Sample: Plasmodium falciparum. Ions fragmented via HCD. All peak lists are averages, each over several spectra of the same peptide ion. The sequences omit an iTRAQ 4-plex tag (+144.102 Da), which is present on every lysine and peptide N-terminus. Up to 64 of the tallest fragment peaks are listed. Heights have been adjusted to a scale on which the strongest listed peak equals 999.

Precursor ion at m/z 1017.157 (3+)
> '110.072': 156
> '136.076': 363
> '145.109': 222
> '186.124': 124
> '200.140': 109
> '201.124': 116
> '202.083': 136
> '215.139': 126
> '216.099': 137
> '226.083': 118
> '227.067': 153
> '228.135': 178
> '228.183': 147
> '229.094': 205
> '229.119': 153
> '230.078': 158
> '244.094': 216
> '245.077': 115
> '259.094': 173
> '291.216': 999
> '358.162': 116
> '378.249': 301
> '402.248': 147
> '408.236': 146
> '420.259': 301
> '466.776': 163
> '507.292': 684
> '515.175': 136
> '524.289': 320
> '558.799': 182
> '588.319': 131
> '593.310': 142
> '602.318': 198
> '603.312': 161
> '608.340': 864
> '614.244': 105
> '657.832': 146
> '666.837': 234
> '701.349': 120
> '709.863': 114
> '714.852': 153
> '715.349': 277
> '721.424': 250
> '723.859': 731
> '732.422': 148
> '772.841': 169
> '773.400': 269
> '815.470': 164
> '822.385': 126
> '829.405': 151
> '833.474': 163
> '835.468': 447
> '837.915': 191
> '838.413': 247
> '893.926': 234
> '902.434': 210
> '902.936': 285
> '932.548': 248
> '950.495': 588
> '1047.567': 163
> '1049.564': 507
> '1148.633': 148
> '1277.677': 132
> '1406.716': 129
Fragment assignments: [(291.216, "y1 +K"), (420.259, "y2 +E"), (507.292, "y3 +S"), (608.340, "y4 +T"), (721.424, "y5 +L"), (835.468, "y6 +N"), (950.495, "y7 +D"), (1049.564, "y8 +V"), (1148.633, "y9 +V"), (1277.677, "y10 +E"), (1406.716, "y11 +E"), (732.422, "b4"), (833.474, "b5 +T"), (932.548, "b6 +V"), (466.776, "b6^2"), (1047.567, "b7 +D"), (524.289, "b7^2"), (772.841, "b11^2"), (822.385, "b12^2 +V"), (402.248, "y2-H2O"), (815.470, "b5-H2O"), (408.236, "b5-H2O^2"), (558.799, "b8-H3PO4^2"), (602.318, "b9-H3PO4^2"), (666.837, "b10-H3PO4^2"), (723.859, "b11-H3PO4^2"), (773.400, "b12-H3PO4^2"), (837.915, "b13-H3PO4^2"), (902.434, "b14-H3PO4^2"), (200.140, "internal-NL-CO"), (201.124, "internal-TV"), (202.083, "internal-NS"), (215.139, "internal-LT"), (216.099, "internal-NT"), (226.083, "internal-EN-H2O"), (228.135, "internal-NL"), (229.119, "internal-VE"), (230.078, "internal-DN"), (244.094, "internal-EN"), (259.094, "internal-EE"), (358.162, "internal-VEE"), (145.109, "tag ion"), (838.413, "b13-H3PO4^2 M+1"), (902.936, "b14-H3PO4^2 M+1")]
Leading candidate: KNSNTVDS[+79.9663]SENVEEVVDNLTSEK [0.80]; KNSNTVDSS[+79.9663]ENVEEVVDNLTSEK [0.15]